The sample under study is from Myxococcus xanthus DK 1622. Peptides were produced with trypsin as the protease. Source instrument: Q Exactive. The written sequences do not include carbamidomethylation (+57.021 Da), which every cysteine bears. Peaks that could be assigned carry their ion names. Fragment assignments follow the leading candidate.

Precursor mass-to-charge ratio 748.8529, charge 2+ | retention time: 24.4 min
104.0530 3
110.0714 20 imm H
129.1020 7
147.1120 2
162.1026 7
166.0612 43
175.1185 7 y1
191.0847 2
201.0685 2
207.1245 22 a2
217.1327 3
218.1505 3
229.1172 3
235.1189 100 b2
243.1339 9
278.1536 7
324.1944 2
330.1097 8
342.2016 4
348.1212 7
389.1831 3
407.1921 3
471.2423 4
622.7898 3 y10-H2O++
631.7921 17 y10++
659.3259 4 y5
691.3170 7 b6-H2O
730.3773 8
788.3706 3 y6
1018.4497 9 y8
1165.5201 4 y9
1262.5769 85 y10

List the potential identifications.
PHPFTEEHEAFR
P(correct): 99%